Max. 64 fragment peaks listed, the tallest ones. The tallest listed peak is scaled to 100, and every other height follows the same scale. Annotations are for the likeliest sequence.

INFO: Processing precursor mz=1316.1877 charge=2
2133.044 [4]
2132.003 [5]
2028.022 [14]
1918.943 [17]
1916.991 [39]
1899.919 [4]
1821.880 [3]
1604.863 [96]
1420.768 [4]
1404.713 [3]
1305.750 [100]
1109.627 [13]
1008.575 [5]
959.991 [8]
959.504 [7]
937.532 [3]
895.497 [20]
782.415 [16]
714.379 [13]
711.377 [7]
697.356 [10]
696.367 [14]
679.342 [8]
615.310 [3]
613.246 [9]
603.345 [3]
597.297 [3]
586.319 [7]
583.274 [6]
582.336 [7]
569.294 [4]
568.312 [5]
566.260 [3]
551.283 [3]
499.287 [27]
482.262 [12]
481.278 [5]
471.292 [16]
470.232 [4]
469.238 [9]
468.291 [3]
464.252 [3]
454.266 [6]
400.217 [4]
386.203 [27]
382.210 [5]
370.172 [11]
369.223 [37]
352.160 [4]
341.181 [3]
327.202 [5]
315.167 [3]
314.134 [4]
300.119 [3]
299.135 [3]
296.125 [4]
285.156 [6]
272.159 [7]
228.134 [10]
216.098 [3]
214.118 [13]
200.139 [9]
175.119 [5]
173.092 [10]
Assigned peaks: 1305.75 = y12; 1604.86 = y15; 369.22 = y3; 386.20 = b4; 499.29 = b5; 895.50 = y8; 471.29 = a5; 782.42 = y7; 2028.02 = y19-18; 696.37 = b7-18; 1109.63 = y10; 714.38 = b7; 214.12 = int(VN); 482.26 = b5-17; 173.09 = b2; 697.36 = b7-17; 228.13 = int(NI); 613.25 = int(PSEPSD); 200.14 = int(NI-28); 272.16 = b3; 959.50 = y18(2+); 582.34 = y5; 711.38 = y6; 586.32 = b6; 285.16 = int(AVN); 175.12 = y1; 568.31 = b6-18; 481.28 = b5-18; 327.20 = int(VNI); 1008.58 = y9; 296.13 = int(PSE-18); 314.13 = int(PSE); 1420.77 = y13; 569.29 = b6-17; 300.12 = int(PSD); 468.29 = y4; 315.17 = int(NIS); 216.10 = int(SQ)
Top candidate: TAVNISQPSEPSDPVTILAENVPPR
Match confidence: 99%
PTMs: none
Chemical formula: C114H187N31O40
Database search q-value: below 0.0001
Organism: Mus musculus
Measured neutral mass: 2630.361 Da
Residues the ladder does not order: T1-A2, P8-E10, P11-S12, P14-V15

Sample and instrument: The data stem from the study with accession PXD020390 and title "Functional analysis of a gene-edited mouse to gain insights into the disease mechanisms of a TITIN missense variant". Material from Mus musculus was analysed. Enzyme used for proteolysis: trypsin. MS instrument: Q Exactive.